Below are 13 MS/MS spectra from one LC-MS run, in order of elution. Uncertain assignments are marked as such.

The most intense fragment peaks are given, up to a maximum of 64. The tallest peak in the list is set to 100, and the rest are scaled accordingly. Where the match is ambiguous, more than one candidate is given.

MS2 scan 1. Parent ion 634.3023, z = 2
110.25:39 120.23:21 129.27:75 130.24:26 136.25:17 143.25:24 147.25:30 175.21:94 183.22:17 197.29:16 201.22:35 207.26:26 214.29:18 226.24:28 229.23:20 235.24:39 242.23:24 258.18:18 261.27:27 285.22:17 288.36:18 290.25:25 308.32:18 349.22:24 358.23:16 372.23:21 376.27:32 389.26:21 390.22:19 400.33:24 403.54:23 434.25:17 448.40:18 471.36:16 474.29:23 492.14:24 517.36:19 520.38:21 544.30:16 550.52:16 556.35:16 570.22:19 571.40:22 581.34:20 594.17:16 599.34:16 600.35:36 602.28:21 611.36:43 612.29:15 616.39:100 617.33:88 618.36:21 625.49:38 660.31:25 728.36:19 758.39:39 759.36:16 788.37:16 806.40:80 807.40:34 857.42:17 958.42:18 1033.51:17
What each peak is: y1 (147.25), y4 (581.34), y6 (806.40), y9 (1033.51), y9++ (517.36), b2 (235.24), b4 (349.22), y1-H2O (129.27), y2-H2O (258.18), y3-H2O (448.40), a1 (120.23), a2 (207.26), precursor-H2O++ (625.49), y6 13C (807.40)
Assignment: M[Oxidation]SGGLPKDW[Trp->Kynurenin]EK
Est. probability: 90%
Not ruled out: n/a

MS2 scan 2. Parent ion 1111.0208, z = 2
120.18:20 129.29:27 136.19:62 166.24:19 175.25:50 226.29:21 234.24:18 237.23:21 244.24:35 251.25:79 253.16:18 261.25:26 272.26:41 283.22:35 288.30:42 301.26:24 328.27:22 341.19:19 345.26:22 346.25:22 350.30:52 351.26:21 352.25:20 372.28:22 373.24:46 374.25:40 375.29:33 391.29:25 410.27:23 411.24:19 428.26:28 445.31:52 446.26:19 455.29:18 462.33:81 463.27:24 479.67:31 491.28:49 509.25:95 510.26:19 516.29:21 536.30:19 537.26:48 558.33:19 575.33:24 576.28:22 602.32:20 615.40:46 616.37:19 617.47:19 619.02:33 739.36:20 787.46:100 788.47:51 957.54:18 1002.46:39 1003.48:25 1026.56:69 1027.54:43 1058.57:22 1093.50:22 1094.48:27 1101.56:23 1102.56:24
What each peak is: y1 (175.25), y2 (272.26), y3 (462.33), y8 (1002.46), y9 (1101.56), b3 (301.26), b4 (372.28), b3-H2O (283.22), b5-H2O (455.29), a5 or y3-NH3 (445.31), y4-H2O or a6 (558.33), y6 or b8 (787.46), y3 13C (463.27), y8 13C (1003.48)
Assignment: ATQATLSNAM[Oxidation]DVSQPNNW[Trp->Kynurenin]PR
Est. probability: 40%
Not ruled out: none of these [60%]

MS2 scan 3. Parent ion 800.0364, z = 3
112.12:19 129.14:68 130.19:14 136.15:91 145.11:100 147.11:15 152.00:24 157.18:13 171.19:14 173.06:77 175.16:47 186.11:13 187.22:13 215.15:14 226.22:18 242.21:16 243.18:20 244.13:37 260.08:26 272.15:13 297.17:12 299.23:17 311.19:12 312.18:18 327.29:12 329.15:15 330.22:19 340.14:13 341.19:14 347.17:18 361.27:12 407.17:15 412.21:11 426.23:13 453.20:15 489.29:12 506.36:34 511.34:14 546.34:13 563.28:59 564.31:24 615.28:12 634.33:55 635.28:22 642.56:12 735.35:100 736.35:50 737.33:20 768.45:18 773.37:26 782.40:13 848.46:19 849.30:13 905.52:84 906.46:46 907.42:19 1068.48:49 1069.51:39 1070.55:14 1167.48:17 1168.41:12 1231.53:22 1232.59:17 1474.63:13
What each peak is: y1 (175.16), y4 (506.36), y5 (563.28), y6 (634.33), y7 (735.35), y8 (848.46), y9 (905.52), y9++ (453.20), y10 (1068.48), y11 (1231.53), y13 (1474.63), b2 (173.06), b3 (260.08), b4 (347.17), b11 (1167.48), y1-H2O (157.18), y4-NH3 (489.29), y5-NH3 (546.34), b4-H2O (329.15), a2 (145.11), imm. Y (136.15), y5 13C (564.31), y6 13C (635.28), y7 13C (736.35), y9 13C (906.46), y10 13C (1069.51), b11 13C (1168.41), y11 13C (1232.59)
Assignment: TASSGDYNKN[Deamidated]QYYGITAGPAYR
Est. probability: 35%
Not ruled out: TASSGDYN[Deamidated]KNQYYGITAGPAYR [30%]; TASSGDYNKNQ[Deamidated]YYGITAGPAYR [25%]

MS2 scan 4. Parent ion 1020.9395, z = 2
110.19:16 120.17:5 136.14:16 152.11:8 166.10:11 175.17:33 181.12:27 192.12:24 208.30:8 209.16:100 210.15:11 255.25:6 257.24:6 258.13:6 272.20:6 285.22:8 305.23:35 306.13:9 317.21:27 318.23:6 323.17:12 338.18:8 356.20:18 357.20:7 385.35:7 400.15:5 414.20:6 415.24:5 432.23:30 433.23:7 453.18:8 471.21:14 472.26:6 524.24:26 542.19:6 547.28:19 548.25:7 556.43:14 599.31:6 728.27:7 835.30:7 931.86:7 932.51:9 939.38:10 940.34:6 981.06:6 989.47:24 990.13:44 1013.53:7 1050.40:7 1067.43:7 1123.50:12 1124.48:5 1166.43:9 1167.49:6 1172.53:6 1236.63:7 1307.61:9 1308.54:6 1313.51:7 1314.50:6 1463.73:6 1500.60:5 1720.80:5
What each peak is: y1 (175.17), y3 (317.21), y4 (432.23), y5 (547.28), y8 (939.38), y9 (1067.43), y10 (1166.43), y11 (1313.51), b2 (209.16), b3 (356.20), b4 (471.21), b5 (542.19), b6 (599.31), b7 (728.27), y4-H2O (414.20), y7-NH3 (835.30), y9-NH3 (1050.40), b2-NH3 (192.12), b3-H2O (338.18), b4-H2O (453.18), b5-H2O (524.24), b11-NH3 (1172.53), a2 (181.12), imm. H (110.19), imm. F (120.17), y4 13C (433.23), y5 13C (548.25), y8 13C (940.34), y10 13C (1167.49), y11 13C (1314.50)
Assignment: AHFDAGEFVQSW[Trp->Kynurenin]DDDAAR
Est. probability: 85%
Not ruled out: none of these [15%]

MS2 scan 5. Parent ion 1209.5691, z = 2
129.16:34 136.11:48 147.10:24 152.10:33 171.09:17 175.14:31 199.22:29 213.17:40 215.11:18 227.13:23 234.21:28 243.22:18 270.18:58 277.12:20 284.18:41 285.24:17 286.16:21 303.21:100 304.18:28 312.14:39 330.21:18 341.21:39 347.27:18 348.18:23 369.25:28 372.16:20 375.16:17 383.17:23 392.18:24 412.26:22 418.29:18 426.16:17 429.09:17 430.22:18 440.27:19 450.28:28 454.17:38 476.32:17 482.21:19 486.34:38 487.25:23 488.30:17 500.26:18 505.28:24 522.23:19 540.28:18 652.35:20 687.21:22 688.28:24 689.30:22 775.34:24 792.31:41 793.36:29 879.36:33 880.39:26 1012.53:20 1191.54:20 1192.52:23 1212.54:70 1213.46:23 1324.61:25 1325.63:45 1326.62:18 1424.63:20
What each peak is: y1 (175.14), y2 (303.21), y3 (418.29), y6 (792.31), y7 (879.36), y10 (1212.54), y11 (1325.63), y12 (1424.63), y2-NH3 (286.16), y6-NH3 (775.34), b2-H2O (171.09), b3-H2O (284.18), a4 (375.16), imm. Y (136.11), y10 13C (1213.46), y11 13C (1326.62)
Assignment: STLTSSGAM[Oxidation]AAVIGFQ[Deamidated]SPYNDQR
Est. probability: 70%
Not ruled out: STLTSSGAM[Oxidation]AAVIGFQSPYN[Deamidated]DQR [20%]; none of these [10%]

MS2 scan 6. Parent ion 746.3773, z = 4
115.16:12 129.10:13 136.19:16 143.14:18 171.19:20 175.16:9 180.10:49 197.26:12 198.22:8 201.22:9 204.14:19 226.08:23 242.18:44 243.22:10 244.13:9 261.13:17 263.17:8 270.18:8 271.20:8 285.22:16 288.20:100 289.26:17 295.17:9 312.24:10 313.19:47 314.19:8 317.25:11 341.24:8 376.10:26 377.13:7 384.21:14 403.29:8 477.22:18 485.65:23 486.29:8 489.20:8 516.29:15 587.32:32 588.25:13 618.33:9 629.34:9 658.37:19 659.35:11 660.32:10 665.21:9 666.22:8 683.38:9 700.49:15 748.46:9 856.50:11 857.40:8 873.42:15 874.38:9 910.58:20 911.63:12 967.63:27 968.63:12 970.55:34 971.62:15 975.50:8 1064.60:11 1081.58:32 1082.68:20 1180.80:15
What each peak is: none
Assignment: unknown

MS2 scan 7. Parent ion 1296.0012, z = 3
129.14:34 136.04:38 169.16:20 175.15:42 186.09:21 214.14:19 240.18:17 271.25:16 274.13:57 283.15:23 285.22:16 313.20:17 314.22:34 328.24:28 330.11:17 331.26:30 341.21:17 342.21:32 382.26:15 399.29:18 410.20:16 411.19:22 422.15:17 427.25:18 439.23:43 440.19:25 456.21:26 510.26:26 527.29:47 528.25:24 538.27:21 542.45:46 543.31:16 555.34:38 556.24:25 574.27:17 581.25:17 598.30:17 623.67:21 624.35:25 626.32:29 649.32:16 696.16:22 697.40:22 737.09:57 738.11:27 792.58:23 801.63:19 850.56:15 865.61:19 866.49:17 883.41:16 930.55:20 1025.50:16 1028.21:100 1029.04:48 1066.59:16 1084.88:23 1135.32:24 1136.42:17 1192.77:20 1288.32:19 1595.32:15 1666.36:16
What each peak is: y1 (175.15), y2 (331.26), y9++ (542.45), y12++ (737.09), y13++ (801.63), y15++ (930.55), y18++ (1084.88), y20++ (1192.77), y28++ (1595.32), y30++ (1666.36), b2 (186.09), b4 (342.21), b5 (456.21), b6 (555.34), b7 (626.32), b12 (1025.50), y2-H2O (313.20), y9-NH3 (1066.59), b2-NH3 (169.16), b5-NH3 (439.23), b6-NH3 (538.27), b18-H2O++ (850.56), a6 (527.29), imm. Y (136.04)
Assignment: KGGVNVAAGTGISNYINTIPVEEQ[Deamidated]PEYPGNLELERR
Est. probability: 50%
Not ruled out: KGGVNVAAGTGISNYIN[Deamidated]TIPVEEQPEYPGNLELERR [20%]; KGGVNVAAGTGISNYINTIPVEEQPEYPGNLELERR picked at isotope +1 [10%]; KGGVNVAAGTGISNYINTIPVEEQPEYPGN[Deamidated]LELERR [5%]; none of these [15%]

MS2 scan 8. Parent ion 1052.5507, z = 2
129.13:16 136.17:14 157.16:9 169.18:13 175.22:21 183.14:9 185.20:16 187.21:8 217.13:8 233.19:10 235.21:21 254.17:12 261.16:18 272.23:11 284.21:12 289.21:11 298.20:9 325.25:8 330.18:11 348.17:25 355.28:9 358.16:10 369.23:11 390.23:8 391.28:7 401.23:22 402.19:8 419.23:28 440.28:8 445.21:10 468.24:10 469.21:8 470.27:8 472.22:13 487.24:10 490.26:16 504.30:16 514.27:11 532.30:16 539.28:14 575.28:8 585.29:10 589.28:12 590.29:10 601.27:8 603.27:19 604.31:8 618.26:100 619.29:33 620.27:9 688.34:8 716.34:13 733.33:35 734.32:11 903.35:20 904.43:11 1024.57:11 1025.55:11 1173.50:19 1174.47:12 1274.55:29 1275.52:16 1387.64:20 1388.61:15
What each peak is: y1 (175.22), y4 (390.23), y7 (618.26), y8 (733.33), y10 (903.35), y13 (1173.50), y14 (1274.55), y15 (1387.64), b2 (185.20), b3 (272.23), b4 (419.23), b5 (532.30), b6 (603.27), b7 (716.34), y5-NH3 (487.24), y7-NH3 (601.27), b3-H2O (254.17), b4-H2O (401.23), b5-H2O (514.27), b6-H2O (585.29), a6 (575.28), a7 (688.34), a2 or y1-H2O (157.16), y5 or a5 (504.30), b4-H2O 13C (402.19), b6 13C (604.31), y7 13C (619.29), y8 13C (734.32), y10 13C (904.43), y13 13C (1174.47), y14 13C (1275.52), y15 13C (1388.61)
Assignment: AISM[Oxidation]LAILTGNVGIN[Deamidated]GGNSGAR picked at isotope +1
Est. probability: 90%
Not ruled out: n/a

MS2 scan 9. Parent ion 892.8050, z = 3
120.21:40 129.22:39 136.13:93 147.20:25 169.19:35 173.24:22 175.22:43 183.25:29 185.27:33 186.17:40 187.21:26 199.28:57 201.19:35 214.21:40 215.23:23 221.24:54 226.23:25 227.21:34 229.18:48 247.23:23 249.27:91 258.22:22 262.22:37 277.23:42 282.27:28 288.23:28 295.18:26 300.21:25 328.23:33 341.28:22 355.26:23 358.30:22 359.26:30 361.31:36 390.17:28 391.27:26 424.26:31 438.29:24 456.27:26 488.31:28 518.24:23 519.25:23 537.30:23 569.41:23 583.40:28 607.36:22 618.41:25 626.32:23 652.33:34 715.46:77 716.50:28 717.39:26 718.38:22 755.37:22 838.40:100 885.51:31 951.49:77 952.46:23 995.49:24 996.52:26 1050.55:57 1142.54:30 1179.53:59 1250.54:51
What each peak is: y1 (147.20), y3 (361.31), y6 (618.41), y7 (715.46), y7++ (358.30), y9 (885.51), y11 (1142.54), y12++ (607.36), b2 (227.21), b3 (390.17), b4 (519.25), b9++ (583.40), y1-H2O (129.22), y4-H2O (456.27), y10-NH3 (996.52), a2 (199.28), imm. Y (136.13), y7 13C (716.50)
Assignment: LLYEM[Oxidation]VDREIANAQ[Deamidated]QGLPSGITLK
Est. probability: 30%
Not ruled out: LLYEM[Oxidation]VDREIANAQQGLPSGITLK picked at isotope +1 [30%]; LLYEM[Oxidation]VDREIAN[Deamidated]AQQGLPSGITLK [15%]; LLYEM[Oxidation]VDREIANAQQ[Deamidated]GLPSGITLK [10%]; none of these [15%]

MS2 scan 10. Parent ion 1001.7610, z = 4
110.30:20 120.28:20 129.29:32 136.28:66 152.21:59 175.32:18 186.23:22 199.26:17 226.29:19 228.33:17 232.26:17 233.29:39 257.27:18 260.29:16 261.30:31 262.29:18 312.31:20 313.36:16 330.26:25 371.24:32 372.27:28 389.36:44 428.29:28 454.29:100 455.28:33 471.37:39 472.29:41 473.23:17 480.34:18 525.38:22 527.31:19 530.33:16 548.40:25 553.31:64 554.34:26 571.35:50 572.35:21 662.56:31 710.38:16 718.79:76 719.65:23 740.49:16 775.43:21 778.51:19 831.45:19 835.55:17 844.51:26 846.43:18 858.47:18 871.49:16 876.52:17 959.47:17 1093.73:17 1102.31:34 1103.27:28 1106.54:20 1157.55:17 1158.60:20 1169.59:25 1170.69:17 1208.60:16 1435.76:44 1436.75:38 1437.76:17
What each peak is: y1 (175.32), y4 (471.37), y8 (871.49), y14 (1435.76), y14++ (718.79), y21++ (1102.31), y22++ (1158.60), b2 (261.30), b9++ (548.40), b10 (1208.60), b11++ (662.56), b14++ (844.51), b25+++ (959.47), b4-NH3 (472.29), a2 (233.29), imm. H (110.30), imm. F (120.28), imm. Y (136.28), b4-NH3 13C (473.23), y14 13C (1436.75)
Assignment: LFNNKPDEHLDYSNIPTVVFSHPPIGTVGLTEPQAR picked at isotope +1
Est. probability: 20%
Not ruled out: LFNN[Deamidated]KPDEHLDYSNIPTVVFSHPPIGTVGLTEPQAR [20%]; LFN[Deamidated]NKPDEHLDYSNIPTVVFSHPPIGTVGLTEPQAR [20%]; LFNNKPDEHLDYSN[Deamidated]IPTVVFSHPPIGTVGLTEPQAR [15%]; none of these [25%]

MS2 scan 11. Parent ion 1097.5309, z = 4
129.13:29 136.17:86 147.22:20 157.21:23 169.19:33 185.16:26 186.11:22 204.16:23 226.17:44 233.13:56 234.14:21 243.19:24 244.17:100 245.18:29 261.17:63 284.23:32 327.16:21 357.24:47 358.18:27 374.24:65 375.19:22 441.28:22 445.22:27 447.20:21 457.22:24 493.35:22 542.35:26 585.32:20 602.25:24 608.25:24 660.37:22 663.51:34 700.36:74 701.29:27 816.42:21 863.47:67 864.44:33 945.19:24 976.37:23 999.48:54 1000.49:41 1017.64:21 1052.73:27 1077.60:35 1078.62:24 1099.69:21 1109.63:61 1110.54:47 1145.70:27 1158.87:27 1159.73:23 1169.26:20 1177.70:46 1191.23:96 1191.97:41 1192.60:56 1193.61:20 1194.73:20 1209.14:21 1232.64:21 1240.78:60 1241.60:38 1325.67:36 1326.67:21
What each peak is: y1 (147.22), y2 (244.17), y3 (357.24), y4++ (243.19), y5 (542.35), y7 (700.36), y8 (863.47), y10 (1077.60), y11 (1192.60), b2 (185.16), b18++ (1052.73), b19++ (1109.63), b20++ (1191.23), b21++ (1240.78), y1-H2O (129.13), y2-H2O (226.17), a2 (157.21), imm. Y (136.17), y7 13C (701.29), y8 13C (864.44), y10 13C (1078.62), y11 13C (1193.61)
Assignment: ALSQFM[Oxidation]LDLHTEQHGYSENYVPYLVNQDTLYGTGQLPK picked at isotope +1
Est. probability: 75%
Not ruled out: ALSQFM[Oxidation]LDLHTEQHGYSENYVPYLVN[Deamidated]QDTLYGTGQLPK [5%]; none of these [20%]

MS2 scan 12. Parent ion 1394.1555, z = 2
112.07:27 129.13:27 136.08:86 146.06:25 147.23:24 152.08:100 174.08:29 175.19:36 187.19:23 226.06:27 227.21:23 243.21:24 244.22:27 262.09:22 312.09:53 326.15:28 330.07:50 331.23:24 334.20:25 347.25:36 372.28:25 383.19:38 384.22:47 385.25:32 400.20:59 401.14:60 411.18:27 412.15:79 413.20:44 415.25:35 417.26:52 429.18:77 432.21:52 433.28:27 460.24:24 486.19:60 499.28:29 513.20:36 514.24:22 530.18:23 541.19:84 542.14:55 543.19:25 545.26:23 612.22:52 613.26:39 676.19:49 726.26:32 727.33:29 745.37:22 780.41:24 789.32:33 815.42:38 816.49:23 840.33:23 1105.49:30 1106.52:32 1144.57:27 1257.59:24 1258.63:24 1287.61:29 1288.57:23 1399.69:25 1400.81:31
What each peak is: y1 (175.19), y3 (432.21), y4 (545.26), y6 (745.37), y11 (1144.57), y14 (1399.69), y12 or b11-H2O (1257.59)
Assignment: QFHEANNM[Oxidation]TDALAALSAAVAAQ[Deamidated]LPC[Carbamidomethyl]R
Est. probability: 80%
Not ruled out: none of these [20%]

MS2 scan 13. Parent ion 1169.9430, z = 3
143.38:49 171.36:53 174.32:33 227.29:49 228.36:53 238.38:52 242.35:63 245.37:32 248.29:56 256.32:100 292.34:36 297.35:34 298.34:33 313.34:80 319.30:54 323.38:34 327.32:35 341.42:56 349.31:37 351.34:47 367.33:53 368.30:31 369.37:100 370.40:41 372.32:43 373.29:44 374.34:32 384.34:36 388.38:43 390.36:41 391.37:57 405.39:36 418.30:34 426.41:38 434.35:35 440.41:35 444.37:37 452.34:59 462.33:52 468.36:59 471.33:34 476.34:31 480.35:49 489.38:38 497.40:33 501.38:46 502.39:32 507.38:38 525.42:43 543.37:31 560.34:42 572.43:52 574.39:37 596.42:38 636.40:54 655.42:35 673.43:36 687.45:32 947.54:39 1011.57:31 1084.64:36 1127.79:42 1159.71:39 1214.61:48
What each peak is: y4 (452.34), y6 (636.40), y9 (1011.57), b2 (171.36), b3 (228.36), b4 (418.30), b5 (489.38), b6 (560.34), b7 (673.43), a2 (143.38)
Assignment: AVGW[Trp->Kynurenin]AALQYVQPGTIVGVGTGSTAAHFIDALGTM[Oxidation]K
Est. probability: 40%
Not ruled out: none of these [60%]

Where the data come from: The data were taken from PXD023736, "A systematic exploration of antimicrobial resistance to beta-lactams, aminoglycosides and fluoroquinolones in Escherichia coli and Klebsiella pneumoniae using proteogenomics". Sample organism: Escherichia coli. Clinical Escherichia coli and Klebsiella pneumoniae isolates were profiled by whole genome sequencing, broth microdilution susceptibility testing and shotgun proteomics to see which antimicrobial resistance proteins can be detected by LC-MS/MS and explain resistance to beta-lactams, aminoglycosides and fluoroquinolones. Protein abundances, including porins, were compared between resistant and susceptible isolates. Conditions of this sample: material: cell pellet; medium: Mueller-Hinton II broth; time: overnight culture. Proteins were subjected to digestion with trypsin. MS instrument: Orbitrap Fusion Lumos | fragmentation: HCD. MS2 resolution: low (0.5 m/z tolerance).